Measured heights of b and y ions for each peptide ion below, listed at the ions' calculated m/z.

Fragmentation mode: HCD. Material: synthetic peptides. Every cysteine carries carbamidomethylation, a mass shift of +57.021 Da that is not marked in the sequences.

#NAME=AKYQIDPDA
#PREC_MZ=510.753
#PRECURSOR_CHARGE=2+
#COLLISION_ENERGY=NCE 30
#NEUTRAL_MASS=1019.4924
|peak|mass|Relative intensity|Ion|
|---|---|---|---|
|1|200.14|0.210|b2|
|2|205.08|0.140|y2|
|3|302.13|1.000|y3|
|4|360.19|0.070|b6++|
|5|363.20|0.100|b3|
|6|408.72|0.020|b7++|
|7|417.16|0.350|y4|
|8|466.23|0.010|b8++|
|9|491.26|0.150|b4|
|10|530.25|0.020|y5|
|11|604.35|0.240|b5|
|12|658.30|0.020|y6|
|13|719.37|0.730|b6|
|14|816.43|0.020|b7|
|15|821.37|0.020|y7|
|16|931.45|0.200|b8|
|17|949.46|0.020|y8|

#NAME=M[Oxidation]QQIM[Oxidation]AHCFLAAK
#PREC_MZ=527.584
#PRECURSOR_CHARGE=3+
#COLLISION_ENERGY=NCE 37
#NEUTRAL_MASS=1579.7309
|peak|mass|Relative intensity|Ion|
|---|---|---|---|
|1|147.11|1.000|y1|
|2|218.15|0.670|y2|
|3|276.10|0.290|b2|
|4|289.19|0.480|y3|
|5|402.27|0.180|y4|
|6|404.16|0.210|b3|
|7|423.72|0.390|y7++|
|8|459.24|0.220|y8++|
|9|516.71|0.080|b8++|
|10|517.24|0.050|b4|
|11|532.75|0.400|y9++|
|12|549.34|0.250|y5|
|13|589.30|0.230|y10++|
|14|846.43|0.320|y7|
|15|917.47|0.270|y8|
|16|1064.50|0.130|y9|

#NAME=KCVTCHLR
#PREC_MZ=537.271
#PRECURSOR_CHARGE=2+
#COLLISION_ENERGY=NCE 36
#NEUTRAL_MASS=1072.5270
|peak|mass|Relative intensity|Ion|
|---|---|---|---|
|1|175.12|0.350|y1|
|2|288.20|0.030|y2|
|3|289.13|0.080|b2|
|4|425.26|0.040|y3|
|5|473.22|0.090|y7++|
|6|585.29|0.150|y4|
|7|686.34|0.470|y5|
|8|785.41|0.600|y6|
|9|945.44|1.000|y7|

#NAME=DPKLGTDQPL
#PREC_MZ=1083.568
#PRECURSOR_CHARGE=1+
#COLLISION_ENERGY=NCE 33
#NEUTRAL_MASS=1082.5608
|peak|mass|Relative intensity|Ion|
|---|---|---|---|
|1|213.09|0.070|b2|
|2|229.15|0.200|y2|
|3|341.18|0.180|b3|
|4|454.27|0.200|b4|
|5|511.29|0.090|b5|
|6|612.34|0.430|b6|
|7|727.36|0.090|b7|
|8|743.39|0.090|y7|
|9|855.42|0.280|b8|
|10|871.49|0.090|y8|
|11|968.54|1.000|y9|

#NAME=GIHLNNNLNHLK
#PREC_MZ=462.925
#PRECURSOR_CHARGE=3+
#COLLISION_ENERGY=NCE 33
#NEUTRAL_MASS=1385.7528
|peak|mass|Relative intensity|Ion|
|---|---|---|---|
|1|147.11|0.380|y1|
|2|171.11|0.050|b2|
|3|199.13|0.040|y3++|
|4|256.15|0.020|y4++|
|5|260.20|0.340|y2|
|6|308.17|1.000|b3|
|7|312.70|0.130|y5++|
|8|325.17|0.020|b6++|
|9|369.72|0.010|y6++|
|10|397.26|0.380|y3|
|11|421.26|0.360|b4|
|12|426.74|0.020|y7++|
|13|483.76|0.020|y8++|
|14|511.30|0.970|y4|
|15|535.30|0.360|b5|
|16|540.30|0.060|y9++|
|17|608.83|0.120|y10++|
|18|624.38|0.600|y5|
|19|649.34|0.480|b6|
|20|738.43|0.130|y6|
|21|763.38|0.290|b7|
|22|852.47|0.070|y7|
|23|876.47|0.040|b8|
|24|966.51|0.120|y8|
|25|990.51|0.080|b9|
|26|1079.60|0.020|y9|

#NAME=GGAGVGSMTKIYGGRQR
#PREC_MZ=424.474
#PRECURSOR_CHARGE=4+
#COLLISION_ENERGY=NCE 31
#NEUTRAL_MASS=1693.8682
|peak|mass|Relative intensity|Ion|
|---|---|---|---|
|1|115.05|0.080|b2|
|2|175.12|0.050|y1|
|3|186.09|0.050|b3|
|4|243.11|0.050|b4|
|5|360.21|0.020|y9+++|
|6|368.70|0.050|y6++|
|7|403.89|0.050|y10+++|
|8|425.24|0.180|y7++|
|9|432.90|0.100|y11+++|
|10|451.91|0.490|y12+++|
|11|484.93|0.140|y13+++|
|12|489.29|0.130|y8++|
|13|503.94|0.240|y14+++|
|14|527.62|0.030|y15+++|
|15|539.81|0.310|y9++|
|16|573.32|0.010|y5|
|17|605.33|0.190|y10++|
|18|648.85|0.130|y11++|
|19|677.36|1.000|y12++|
|20|726.89|0.020|y13++|
|21|736.38|0.020|y6|
|22|755.40|0.020|y14++|

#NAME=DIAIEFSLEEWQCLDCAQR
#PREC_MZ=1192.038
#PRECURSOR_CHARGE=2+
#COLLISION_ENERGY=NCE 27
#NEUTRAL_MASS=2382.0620
|peak|mass|Relative intensity|Ion|
|---|---|---|---|
|1|175.12|0.300|y1|
|2|229.12|0.390|b2|
|3|300.16|1.000|b3|
|4|303.18|0.200|y2|
|5|374.21|0.180|y3|
|6|413.24|0.320|b4|
|7|534.25|0.510|y4|
|8|542.28|0.360|b5|
|9|649.27|0.570|y5|
|10|689.35|0.330|b6|
|11|762.36|0.200|y6|
|12|776.38|0.250|b7|
|13|922.39|0.820|y7|
|14|1050.45|0.660|y8|
|15|1147.55|0.160|b10|
|16|1236.52|0.950|y9|
|17|1365.57|0.700|y10|
|18|1494.61|0.650|y11|
|19|1607.69|0.280|y12|
|20|1694.73|0.510|y13|
|21|1841.79|0.220|y14|
|22|1970.84|0.160|y15|

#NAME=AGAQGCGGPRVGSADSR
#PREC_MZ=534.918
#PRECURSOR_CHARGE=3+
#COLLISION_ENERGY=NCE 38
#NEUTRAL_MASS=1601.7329
|peak|mass|Relative intensity|Ion|
|---|---|---|---|
|1|129.07|0.230|b2|
|2|175.12|0.100|y1|
|3|200.10|0.190|b3|
|4|262.15|0.840|y2|
|5|328.16|0.010|b4|
|6|377.18|0.020|y3|
|7|448.22|0.020|y4|
|8|472.75|0.080|y9++|
|9|501.26|0.100|y10++|
|10|529.77|0.290|y11++|
|11|535.25|0.040|y5|
|12|592.27|0.150|y6|
|13|609.79|0.190|y12++|
|14|638.30|1.000|y13++|
|15|691.34|0.080|y7|
|16|702.33|0.300|y14++|
|17|737.84|0.100|y15++|
|18|766.36|0.140|y16++|

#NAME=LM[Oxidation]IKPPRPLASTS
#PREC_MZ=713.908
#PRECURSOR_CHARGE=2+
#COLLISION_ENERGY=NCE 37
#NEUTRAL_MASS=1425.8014
|peak|mass|Relative intensity|Ion|
|---|---|---|---|
|1|106.05|0.010|y1|
|2|207.10|0.020|y2|
|3|261.13|0.400|b2|
|4|374.21|0.040|b3|
|5|463.26|0.040|y9++|
|6|527.31|0.030|y10++|
|7|575.30|0.030|y6|
|8|731.40|0.030|y7|
|9|828.46|0.090|y8|
|10|925.51|1.000|y9|
|11|1053.61|0.180|y10|
|12|1166.69|0.120|y11|